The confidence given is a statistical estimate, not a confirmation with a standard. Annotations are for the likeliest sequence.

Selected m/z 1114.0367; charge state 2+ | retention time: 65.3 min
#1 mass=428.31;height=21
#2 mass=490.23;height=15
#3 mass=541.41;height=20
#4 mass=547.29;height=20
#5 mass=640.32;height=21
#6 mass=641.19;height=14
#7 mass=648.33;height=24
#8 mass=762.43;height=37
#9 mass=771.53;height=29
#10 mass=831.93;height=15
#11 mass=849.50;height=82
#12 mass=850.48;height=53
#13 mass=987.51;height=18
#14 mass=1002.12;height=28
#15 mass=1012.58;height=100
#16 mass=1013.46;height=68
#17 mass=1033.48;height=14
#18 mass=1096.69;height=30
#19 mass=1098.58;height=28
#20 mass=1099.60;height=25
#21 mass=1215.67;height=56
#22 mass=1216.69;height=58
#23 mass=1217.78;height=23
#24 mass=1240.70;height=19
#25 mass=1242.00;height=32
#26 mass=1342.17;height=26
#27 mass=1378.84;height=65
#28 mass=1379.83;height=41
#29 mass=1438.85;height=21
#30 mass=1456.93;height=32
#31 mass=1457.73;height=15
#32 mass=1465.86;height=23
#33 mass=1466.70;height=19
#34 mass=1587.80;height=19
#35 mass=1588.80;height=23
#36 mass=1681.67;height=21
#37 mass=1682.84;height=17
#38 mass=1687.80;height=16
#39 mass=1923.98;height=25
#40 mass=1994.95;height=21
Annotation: 490.23 (y5) | 547.29 (y6 +G) | 648.33 (y7 +T) | 762.43 (y8 +N) | 849.50 (y9 +S) | 1012.58 (y10 +Y) | 1240.70 (y12 +EV) | 1456.93 (y14 +DT) | 1587.80 (y15 +M) | 428.31 (b4) | 541.41 (b5 +L) | 640.32 (b6 +V) | 771.53 (b7 +M) | 987.51 (b9 +DT) | 1215.67 (b11 +EV) | 1378.84 (b12 +Y) | 1465.86 (b13 +S) | 1994.95 (y19-H2O) | 1098.58 (b10-H2O) | 850.48 (y9 13C) | 1013.46 (y10 13C) | 1379.83 (b12 13C) | 1457.73 (y14 13C) | 1466.70 (b13 13C)
Candidates, best first:
- DVNVLVMDTEVYSNTGGQASK | 0.99
Mods: none | Molecular formula: C93H151N25O36S | Calculated mass: 2226.0474 Da | Precursor mass error: +5.1 ppm | Bond coverage: 11 of 20 | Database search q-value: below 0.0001 | Observed mass: 2226.059 Da | Order not fixed by the main ion series: D1-V4, D8-T9, E10-V11, G17-K21

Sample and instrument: Taxonomy: Cutibacterium granulosum DSM 20700. Protease for the digest: trypsin. These are CID spectra acquired on Orbitrap Fusion Lumos. Fragment tolerance: 0.5 m/z.